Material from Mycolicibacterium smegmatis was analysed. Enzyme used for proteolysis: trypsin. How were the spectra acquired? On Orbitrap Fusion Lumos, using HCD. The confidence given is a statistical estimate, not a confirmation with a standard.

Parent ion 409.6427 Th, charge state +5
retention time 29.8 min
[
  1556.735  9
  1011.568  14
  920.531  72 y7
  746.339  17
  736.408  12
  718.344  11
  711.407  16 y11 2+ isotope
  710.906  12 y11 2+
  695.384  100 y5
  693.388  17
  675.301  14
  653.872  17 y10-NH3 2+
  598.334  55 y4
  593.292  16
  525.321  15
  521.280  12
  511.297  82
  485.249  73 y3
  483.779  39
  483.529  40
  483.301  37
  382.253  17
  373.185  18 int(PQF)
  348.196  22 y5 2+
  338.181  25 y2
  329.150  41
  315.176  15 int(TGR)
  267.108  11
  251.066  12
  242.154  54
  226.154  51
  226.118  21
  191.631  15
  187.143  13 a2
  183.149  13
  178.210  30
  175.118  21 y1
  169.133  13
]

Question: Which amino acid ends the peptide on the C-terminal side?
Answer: Arginine (R)

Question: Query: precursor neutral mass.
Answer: It comes to 2043.177 Da, via (m/z − 1.00728) × 5.

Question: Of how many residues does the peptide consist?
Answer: Its length is 17 residues.

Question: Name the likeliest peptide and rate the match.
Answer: LTGRPVPQFKPKPLFYR
Posterior probability: 99%

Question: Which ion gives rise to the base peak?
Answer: The m/z 695.384 peak is y5, meaning the last 5 residues (PLFYR), charge 1+.

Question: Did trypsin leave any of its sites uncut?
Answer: None.

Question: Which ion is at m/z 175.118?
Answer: Peak m/z 175.118 -> y1: the last residue (R), charge 1+.